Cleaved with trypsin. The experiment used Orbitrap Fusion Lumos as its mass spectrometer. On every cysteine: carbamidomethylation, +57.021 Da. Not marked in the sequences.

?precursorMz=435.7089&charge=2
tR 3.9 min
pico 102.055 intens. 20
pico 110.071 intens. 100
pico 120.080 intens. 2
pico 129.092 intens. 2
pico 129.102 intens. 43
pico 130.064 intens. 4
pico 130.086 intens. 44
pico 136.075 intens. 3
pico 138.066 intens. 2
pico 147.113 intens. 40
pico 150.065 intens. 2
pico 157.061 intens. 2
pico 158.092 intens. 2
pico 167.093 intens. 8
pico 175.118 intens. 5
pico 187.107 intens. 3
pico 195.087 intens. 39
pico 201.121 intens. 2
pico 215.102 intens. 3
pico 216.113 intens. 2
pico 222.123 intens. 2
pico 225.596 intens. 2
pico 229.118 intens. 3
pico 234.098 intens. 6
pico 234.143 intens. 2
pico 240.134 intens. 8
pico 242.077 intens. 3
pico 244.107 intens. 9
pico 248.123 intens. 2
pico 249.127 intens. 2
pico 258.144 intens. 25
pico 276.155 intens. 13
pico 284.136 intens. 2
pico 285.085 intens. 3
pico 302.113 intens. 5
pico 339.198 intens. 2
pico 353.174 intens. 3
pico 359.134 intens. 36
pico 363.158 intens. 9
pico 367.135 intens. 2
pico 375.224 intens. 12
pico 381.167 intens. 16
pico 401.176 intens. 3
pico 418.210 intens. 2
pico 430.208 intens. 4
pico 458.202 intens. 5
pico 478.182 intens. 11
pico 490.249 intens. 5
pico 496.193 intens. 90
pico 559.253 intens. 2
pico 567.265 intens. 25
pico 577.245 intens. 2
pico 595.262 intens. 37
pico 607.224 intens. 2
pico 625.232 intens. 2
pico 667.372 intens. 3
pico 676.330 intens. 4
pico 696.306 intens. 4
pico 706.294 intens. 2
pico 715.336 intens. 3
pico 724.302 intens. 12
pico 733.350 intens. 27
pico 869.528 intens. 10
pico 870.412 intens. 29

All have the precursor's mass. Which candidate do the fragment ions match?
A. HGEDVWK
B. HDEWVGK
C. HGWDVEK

Candidate C: HGWDVEK. b and y ions matched in the spectrum: 5 for A, 3 for B and 11 for C.

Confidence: 99%
Fragment assignments: Imm-E at 102.055, Imm-H at 110.071, y1-H2O at 129.102, y1-NH3 at 130.086, y1 at 147.113, a2 at 167.093, int(DV-CO) at 187.107, b2 at 195.087, int(VE-CO) at 201.121, int(DV) at 215.102, int(GW-CO) at 216.113, int(VE) at 229.118, int(GW) at 244.107, y2-H2O at 258.144, y2 at 276.155, int(WD) at 302.113, a3 at 353.174, int(GWD) at 359.134, b3-H2O at 363.158, y3 at 375.224, b3 at 381.167, int(GWDV) at 458.202, b4-H2O at 478.182, y4 at 490.249, b4 at 496.193, a5 at 567.265, b5-H2O at 577.245, b5 at 595.262, y5 at 676.330, a6 at 696.306, b6-H2O at 706.294, y6-H2O at 715.336, b6 at 724.302, y6 at 733.350, precursor at 870.412